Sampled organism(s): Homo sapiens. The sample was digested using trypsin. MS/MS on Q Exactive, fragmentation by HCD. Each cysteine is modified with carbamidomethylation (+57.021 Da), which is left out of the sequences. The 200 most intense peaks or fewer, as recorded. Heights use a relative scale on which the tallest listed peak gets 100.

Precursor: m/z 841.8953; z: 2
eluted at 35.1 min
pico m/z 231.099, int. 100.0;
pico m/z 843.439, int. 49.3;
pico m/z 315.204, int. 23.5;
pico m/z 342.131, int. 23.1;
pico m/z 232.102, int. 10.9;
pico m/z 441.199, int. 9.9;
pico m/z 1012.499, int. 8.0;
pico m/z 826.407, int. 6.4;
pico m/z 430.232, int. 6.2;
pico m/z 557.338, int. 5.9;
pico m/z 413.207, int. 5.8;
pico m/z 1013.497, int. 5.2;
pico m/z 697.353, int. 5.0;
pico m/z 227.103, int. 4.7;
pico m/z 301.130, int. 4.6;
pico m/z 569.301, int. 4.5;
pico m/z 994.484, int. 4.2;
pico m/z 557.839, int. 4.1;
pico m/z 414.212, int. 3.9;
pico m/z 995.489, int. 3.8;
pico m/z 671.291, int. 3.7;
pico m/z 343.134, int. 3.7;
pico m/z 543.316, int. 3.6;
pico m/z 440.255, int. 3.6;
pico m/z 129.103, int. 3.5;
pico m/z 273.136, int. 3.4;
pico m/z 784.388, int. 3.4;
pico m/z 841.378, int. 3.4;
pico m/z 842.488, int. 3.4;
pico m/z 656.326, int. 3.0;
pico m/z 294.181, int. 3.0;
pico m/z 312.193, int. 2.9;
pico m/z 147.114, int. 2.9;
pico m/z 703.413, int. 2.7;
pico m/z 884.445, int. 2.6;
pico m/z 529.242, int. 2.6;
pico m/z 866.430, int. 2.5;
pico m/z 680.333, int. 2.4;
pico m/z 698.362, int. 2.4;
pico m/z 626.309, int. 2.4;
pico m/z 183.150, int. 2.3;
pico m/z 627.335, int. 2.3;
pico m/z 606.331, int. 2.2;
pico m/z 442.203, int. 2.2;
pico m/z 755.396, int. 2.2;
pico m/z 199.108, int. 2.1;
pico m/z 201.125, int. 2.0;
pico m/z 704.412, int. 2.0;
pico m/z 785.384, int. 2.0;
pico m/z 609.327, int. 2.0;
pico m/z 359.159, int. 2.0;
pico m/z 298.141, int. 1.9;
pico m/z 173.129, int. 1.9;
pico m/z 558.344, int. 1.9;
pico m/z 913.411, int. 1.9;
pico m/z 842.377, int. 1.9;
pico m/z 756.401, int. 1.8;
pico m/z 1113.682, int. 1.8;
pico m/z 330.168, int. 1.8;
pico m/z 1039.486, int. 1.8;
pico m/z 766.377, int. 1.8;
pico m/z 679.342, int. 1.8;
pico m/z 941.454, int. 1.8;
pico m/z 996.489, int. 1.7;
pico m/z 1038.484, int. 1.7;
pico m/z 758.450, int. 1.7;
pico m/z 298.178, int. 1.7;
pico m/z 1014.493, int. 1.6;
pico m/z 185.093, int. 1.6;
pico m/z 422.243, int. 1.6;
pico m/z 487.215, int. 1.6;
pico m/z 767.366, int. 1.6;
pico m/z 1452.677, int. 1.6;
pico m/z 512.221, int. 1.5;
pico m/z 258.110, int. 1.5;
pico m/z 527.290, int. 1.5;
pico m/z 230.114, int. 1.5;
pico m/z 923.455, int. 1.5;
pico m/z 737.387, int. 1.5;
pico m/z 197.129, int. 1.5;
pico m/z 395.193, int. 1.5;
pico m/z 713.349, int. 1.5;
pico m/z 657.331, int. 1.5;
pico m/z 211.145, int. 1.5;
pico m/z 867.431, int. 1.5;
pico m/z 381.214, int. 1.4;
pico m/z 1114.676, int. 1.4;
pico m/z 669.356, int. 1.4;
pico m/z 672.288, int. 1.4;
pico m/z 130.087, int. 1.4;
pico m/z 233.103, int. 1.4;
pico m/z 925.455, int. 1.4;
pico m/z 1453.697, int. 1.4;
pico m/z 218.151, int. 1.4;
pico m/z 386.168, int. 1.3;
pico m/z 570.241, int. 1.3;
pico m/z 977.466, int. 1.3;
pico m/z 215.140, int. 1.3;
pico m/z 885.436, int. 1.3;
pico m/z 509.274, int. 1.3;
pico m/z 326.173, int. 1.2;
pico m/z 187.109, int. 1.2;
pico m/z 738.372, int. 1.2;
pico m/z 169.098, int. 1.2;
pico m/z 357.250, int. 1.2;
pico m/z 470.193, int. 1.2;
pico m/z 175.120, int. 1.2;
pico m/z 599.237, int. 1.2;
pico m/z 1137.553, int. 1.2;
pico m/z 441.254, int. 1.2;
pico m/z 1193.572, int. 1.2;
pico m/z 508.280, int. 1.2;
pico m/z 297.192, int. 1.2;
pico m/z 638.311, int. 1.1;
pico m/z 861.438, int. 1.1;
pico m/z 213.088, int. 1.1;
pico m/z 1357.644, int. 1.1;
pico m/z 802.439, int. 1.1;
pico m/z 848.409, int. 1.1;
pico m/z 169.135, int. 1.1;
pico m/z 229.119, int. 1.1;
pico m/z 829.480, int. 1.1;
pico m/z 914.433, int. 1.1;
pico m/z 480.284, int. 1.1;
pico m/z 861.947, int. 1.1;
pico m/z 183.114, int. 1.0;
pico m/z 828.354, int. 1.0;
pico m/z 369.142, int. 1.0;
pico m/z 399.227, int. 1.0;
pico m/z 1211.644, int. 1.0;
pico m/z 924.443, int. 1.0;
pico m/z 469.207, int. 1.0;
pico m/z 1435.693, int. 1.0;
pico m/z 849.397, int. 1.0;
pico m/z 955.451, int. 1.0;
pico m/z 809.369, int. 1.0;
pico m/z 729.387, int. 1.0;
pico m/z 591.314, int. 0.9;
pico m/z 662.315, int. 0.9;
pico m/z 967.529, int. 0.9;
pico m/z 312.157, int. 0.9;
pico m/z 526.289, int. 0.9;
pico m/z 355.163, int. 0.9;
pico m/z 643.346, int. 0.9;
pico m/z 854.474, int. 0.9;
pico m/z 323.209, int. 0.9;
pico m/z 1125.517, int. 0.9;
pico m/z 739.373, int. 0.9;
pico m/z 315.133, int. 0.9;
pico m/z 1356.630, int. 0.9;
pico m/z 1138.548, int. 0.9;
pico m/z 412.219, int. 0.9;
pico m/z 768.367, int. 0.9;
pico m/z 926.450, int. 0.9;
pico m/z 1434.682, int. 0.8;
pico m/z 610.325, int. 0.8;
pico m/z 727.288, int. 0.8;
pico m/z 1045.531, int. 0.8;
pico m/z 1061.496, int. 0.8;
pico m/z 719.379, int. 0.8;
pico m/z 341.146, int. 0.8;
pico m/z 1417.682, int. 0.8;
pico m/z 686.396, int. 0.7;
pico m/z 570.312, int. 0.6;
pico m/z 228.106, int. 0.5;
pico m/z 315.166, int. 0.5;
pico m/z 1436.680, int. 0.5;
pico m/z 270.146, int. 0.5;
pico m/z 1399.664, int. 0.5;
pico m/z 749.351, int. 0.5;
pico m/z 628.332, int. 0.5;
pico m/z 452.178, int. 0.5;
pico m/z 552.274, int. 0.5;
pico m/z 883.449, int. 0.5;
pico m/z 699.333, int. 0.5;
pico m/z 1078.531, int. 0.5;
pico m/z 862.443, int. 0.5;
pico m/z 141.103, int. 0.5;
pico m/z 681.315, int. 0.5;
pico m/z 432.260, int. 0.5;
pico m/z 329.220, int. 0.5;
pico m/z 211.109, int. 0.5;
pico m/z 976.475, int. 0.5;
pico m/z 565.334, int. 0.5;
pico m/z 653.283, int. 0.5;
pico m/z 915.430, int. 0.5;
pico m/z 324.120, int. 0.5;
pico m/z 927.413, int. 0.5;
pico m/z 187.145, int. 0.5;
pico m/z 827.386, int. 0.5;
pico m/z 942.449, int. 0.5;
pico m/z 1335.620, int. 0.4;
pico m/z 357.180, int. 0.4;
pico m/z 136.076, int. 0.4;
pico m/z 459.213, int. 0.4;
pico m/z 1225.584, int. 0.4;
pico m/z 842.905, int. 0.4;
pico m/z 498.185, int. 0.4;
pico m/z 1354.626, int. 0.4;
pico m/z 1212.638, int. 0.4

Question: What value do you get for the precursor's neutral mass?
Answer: The m/z less the proton mass (1.00728), all multiplied by 2, is 1681.776 Da.

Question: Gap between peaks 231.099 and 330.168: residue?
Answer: Between the peaks lies a gap of 99.069, matching valine (V), for which the residue mass is 99.068.

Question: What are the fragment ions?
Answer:
ion	m/z
internal AP-CO	141.103
internal AP	169.098
internal VP-CO	169.135
internal PL-CO	183.150
internal SP	185.093
internal VS	187.109
internal LT-CO	187.145
internal VP	197.129
internal PE-CO	199.108
a2+	201.125
b2-H2O+	211.109
internal PL	211.145
y2-H2O+	213.088
internal LT	215.140
internal PE	227.103
internal PE isotope	228.106
b2+	229.119
internal TQ	230.114
y2+	231.099
y2+ isotope	232.102
y2+ 2nd isotope	233.103
internal QE	258.110
internal PLT-H2O	294.181
b3-H2O+	298.141
internal SPL	298.178
y3-H2O+	312.157
internal PLT	312.193
internal QEG	315.133
internal PED-H2O	324.120
y3+	330.168
internal TQE-H2O	341.146
internal PED	342.131
internal PED isotope	343.134
internal EGAP	355.163
internal TQE	359.159
internal QEGA	386.168
b4-H2O+	395.193
internal SPLT	399.227
b4+	413.207
internal PLTQ	440.255
internal PEDV	441.199
internal PLTQ isotope	441.254
internal PEDV isotope	442.203
b5-H2O+	508.280
b5+	526.289
b6-H2O+	609.327
b6-H2O+ isotope	610.325
b6+	627.335
y6-H2O+	653.283
y6+	671.291
b7-H2O+	737.387
b7-NH3+	738.372
b7-NH3+ isotope	739.373
b7+	755.396
b7+ isotope	756.401
b8-H2O+	866.430
b8-H2O+ isotope	867.431
b8+	884.445
b9-H2O+	923.455
b9-NH3+	924.443
b9+	941.454
b10-H2O+	994.484
b10-H2O+ isotope	995.489
b10-H2O+ 2nd isotope	996.489
b10+	1012.499
b10+ isotope	1013.497
b10+ 2nd isotope	1014.493
b13-H2O+	1335.620
b14-H2O+	1434.682
b14-H2O+ isotope	1435.693
b14+	1452.677

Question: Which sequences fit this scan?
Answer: EVSPLTQEGAPEDVPD (0.99)